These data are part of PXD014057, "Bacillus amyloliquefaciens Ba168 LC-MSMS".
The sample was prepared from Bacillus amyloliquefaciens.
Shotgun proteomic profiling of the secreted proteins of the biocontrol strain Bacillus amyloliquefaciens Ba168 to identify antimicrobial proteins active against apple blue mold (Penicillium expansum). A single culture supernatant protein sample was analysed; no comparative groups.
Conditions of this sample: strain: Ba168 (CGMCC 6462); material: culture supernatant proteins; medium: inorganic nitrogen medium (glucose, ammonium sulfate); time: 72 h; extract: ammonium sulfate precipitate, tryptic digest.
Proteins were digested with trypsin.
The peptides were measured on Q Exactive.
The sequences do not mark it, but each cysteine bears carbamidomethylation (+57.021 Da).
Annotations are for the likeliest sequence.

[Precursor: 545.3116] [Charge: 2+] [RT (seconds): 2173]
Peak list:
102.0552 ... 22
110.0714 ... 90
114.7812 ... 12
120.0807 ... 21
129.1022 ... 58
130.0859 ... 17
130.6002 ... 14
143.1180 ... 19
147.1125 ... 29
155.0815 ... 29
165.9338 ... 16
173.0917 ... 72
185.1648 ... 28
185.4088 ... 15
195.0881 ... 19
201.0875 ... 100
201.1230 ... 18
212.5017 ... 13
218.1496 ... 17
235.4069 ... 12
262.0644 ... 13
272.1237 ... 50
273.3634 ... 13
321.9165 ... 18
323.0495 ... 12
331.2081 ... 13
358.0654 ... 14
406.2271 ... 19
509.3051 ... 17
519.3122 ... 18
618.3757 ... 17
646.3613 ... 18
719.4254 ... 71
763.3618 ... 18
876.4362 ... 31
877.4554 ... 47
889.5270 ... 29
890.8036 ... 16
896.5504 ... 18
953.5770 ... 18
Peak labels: b2+ at 201.0875; a2+ at 173.0917; y7+ at 719.4254; y1-H2O+ at 129.1022; b3+ at 272.1237; y1+ at 147.1125; y9+ at 889.5270; imm E at 102.0552; y4+ at 406.2271; y5+ at 519.3122; y2-NH3+ at 201.1230; y1-NH3+ at 130.0859; y6+ at 618.3757; y2+ at 218.1496
ID: AEAVTVLSTAK [confident]
Error: +0.8 ppm; Matched intensity: 49%; Order taken from the database: A1-E2, S8-T9